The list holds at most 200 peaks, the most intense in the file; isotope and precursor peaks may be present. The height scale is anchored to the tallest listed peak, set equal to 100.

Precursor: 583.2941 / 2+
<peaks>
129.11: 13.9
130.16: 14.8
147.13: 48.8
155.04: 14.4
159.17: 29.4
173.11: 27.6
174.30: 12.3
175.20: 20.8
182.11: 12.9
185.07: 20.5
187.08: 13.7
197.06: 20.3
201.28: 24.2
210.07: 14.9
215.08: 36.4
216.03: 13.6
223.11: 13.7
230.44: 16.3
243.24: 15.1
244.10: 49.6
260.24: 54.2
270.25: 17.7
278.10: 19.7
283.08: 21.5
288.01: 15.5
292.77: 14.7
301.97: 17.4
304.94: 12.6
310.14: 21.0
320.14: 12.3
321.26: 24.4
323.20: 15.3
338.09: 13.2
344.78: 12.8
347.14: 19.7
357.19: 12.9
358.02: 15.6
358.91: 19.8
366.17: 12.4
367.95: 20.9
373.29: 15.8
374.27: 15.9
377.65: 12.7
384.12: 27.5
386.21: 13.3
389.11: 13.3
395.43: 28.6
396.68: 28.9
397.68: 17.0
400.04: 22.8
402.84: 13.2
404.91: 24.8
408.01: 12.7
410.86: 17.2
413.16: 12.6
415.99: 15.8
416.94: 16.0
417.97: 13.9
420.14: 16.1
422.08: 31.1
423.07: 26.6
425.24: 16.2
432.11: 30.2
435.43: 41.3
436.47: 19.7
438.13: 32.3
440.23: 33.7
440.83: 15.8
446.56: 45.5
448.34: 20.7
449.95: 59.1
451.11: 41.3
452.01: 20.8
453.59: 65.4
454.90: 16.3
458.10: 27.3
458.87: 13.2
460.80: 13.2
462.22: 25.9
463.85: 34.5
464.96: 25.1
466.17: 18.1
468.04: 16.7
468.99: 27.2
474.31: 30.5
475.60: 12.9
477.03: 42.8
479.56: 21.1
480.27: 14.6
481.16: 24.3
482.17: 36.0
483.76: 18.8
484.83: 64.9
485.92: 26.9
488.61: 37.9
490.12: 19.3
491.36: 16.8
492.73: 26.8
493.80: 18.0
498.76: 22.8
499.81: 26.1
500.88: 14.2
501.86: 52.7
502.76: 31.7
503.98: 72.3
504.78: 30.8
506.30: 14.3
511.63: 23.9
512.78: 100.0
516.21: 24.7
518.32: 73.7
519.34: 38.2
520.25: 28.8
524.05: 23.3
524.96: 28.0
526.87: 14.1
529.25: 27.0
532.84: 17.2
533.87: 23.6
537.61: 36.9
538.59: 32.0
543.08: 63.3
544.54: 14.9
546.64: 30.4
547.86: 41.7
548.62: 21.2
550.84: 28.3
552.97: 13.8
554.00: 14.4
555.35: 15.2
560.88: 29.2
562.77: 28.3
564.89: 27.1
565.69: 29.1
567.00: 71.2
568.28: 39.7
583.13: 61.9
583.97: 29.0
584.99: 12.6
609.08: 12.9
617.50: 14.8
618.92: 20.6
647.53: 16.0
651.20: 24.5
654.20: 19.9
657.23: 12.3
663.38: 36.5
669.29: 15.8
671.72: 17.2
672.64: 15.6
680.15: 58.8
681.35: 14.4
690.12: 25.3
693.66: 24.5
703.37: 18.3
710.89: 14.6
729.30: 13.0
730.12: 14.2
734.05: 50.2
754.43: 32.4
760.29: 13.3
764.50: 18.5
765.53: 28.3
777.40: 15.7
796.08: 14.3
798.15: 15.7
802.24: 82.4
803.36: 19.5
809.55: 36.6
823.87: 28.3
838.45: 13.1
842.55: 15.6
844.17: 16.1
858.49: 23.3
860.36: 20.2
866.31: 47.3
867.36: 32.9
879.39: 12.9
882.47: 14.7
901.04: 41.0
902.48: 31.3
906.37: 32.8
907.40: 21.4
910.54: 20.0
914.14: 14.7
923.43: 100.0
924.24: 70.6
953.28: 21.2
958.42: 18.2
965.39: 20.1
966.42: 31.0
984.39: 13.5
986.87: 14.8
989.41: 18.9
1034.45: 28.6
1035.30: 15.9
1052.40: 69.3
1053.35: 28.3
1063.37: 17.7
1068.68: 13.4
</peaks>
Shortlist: no confident match
Observed mass: 1164.574 Da

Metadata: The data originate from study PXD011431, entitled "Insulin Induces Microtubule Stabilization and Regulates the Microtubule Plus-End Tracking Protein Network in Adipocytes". The study covers Rattus norvegicus and Mus musculus. Fragments were measured at unit resolution, so match them within 0.5 m/z.